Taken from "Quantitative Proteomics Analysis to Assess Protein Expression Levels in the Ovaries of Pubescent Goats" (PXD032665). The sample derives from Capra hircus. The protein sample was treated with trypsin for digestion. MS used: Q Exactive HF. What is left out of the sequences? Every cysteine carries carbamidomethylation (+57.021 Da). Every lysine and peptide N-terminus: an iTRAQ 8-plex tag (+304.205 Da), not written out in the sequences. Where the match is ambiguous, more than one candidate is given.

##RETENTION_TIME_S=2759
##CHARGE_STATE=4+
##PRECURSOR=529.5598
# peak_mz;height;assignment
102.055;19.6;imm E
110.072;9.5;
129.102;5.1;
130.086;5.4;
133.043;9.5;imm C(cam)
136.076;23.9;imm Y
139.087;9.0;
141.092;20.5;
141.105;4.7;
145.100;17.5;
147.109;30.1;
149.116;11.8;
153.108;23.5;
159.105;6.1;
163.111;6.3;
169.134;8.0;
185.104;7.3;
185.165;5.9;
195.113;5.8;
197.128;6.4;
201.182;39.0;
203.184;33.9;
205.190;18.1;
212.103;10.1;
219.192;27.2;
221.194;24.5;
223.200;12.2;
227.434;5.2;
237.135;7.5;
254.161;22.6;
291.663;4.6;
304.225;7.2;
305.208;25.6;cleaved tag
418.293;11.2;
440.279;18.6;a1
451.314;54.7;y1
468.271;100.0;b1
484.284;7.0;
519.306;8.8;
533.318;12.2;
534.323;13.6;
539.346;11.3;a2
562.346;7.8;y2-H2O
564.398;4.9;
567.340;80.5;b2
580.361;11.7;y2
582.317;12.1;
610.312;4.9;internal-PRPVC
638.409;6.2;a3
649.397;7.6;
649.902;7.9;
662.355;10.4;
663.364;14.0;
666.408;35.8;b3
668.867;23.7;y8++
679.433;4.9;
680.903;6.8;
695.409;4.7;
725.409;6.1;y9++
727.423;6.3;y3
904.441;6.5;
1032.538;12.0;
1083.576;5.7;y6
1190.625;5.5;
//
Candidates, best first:
- YVVLPRPVCFEK: near certain, 99%
Precursor mass error: -3.3 ppm
Intensity explained: 45%